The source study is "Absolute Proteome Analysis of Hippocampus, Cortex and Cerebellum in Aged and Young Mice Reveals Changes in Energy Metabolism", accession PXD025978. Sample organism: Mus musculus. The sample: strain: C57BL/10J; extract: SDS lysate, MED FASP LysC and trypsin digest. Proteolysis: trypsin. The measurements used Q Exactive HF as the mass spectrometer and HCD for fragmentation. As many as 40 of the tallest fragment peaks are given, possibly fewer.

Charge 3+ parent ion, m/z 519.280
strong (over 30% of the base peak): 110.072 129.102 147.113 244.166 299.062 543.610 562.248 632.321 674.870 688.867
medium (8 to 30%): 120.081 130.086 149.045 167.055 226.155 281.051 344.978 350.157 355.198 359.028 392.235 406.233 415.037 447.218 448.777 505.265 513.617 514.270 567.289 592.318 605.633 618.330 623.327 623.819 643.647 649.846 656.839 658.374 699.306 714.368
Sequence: KELRHFISGDEPK
Probability correct: 0.99
Also possible: nothing close
Modifications: none | Explained intensity: 36% | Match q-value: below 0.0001 | Protein: 2',3'-cyclic-nucleotide 3'-phosphodiesterase (Cnp, P16330) | Residues: 220-232 | Protein's organism: Mus musculus | Observed mass: 1554.818 Da | Order not shown by the fragments: L3-F6, I7-D10
Explained peaks:
immonium H 110.072
y1-H2O 129.102
y2 244.166
y1 147.113
y1-NH3 130.086
b10++ 592.318
y12++ 714.368
b11++ 656.839
b6++ 406.233
y11++ 649.846
y2-H2O 226.155
immonium F 120.081
y3-H2O 355.198